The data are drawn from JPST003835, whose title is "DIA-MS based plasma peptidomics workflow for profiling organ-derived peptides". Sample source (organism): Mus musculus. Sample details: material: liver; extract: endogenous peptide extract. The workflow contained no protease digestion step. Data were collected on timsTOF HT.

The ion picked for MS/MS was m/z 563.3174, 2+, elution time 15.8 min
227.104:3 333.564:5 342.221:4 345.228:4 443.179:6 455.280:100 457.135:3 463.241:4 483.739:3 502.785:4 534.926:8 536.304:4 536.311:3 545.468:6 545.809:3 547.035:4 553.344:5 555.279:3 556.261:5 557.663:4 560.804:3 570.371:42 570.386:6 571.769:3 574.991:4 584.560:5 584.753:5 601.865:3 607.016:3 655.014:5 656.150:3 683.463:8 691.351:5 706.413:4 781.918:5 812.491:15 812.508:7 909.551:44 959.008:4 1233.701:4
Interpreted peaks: 345.228 y3 +GIR | 570.371 y5 +PK | 683.463 y6 +I | 812.491 y7 +E | 909.551 y8 +P | 455.280 y8++ | 443.179 b4 | 556.261 b5 +I | 553.344 y5-NH3 | 227.104 internal-EP
Candidate sequences: {"SEPEIPKGIR": "99%"}
Modifications: none
Molecular formula: C49H84N14O16
Calculated mass: 1124.6190 Da
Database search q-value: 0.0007
Protein match: Adenylate kinase 2, mitochondrial (Ak2, Q9WTP6)
Position in protein: 8-17
Neutral mass: 1124.620 Da
Order not fixed by the main ion series: S1-E2, P6-K7, G8-R10